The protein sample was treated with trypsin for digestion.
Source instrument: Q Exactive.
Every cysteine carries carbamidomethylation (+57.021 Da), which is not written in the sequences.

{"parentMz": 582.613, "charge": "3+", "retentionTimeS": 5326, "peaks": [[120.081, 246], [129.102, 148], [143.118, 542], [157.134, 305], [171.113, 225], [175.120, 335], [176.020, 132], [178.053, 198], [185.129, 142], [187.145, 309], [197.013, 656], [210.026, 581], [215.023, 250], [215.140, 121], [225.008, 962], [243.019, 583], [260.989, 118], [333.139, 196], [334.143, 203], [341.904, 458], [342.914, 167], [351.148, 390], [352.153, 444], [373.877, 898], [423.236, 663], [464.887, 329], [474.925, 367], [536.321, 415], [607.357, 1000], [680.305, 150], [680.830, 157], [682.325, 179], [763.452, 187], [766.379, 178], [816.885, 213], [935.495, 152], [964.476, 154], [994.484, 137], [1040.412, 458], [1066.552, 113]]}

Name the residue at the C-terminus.
Arginine (R).

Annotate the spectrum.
{"175.12": "y1 +R", "423.24": "y3 +FT", "536.32": "y4 +I", "607.36": "y5 +A", "763.45": "y7 +GV", "935.50": "y9 +GN[Deamidated]", "1066.55": "y10 +M", "816.89": "y15++", "185.13": "b2 +LA", "680.31": "b6", "1040.41": "b10", "157.13": "a2", "120.08": "immonium F"}

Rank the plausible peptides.
  LANDHEMGN[Deamidated]GVAIFTR [good]